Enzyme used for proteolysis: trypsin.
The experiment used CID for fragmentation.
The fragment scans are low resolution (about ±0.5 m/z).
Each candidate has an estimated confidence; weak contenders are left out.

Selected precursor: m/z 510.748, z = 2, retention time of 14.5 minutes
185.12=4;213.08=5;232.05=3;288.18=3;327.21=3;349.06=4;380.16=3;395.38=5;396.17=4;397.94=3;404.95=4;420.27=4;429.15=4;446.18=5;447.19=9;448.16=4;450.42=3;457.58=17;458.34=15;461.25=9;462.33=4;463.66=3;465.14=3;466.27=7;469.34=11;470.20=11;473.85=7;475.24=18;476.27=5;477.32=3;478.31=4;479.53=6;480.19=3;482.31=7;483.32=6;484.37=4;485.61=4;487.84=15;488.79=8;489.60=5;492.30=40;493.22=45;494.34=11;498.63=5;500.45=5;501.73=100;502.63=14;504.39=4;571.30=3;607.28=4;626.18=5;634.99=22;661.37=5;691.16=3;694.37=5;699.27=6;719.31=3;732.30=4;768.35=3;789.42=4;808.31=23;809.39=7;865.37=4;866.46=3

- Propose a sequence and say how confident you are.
  VLNSC[Carbamidomethyl]GSAGR
Certainty: very high, 99%
Lower-ranked matches: none

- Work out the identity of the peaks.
  501.73 → precursor-H2O++
808.31 → y(8)+
447.19 → y(5)+
461.25 → y(9)++
809.39 → y(8)+ isotope
694.37 → y(7)+
213.08 → b(2)+
185.12 → a(2)+
607.28 → y(6)+
429.15 → y(5)-H2O+
789.42 → b(8)+
448.16 → y(5)+ isotope
327.21 → b(3)+
232.05 → y(2)+

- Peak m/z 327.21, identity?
  You are looking at b(3)+ at m/z 327.21, which corresponds to the first 3 residues (VLN), charge 1+.

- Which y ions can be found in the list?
  y2, y5, y6, y7, y8 and y9.

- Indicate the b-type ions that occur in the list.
  b2, b3 and b8.

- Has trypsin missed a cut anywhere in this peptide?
  None present.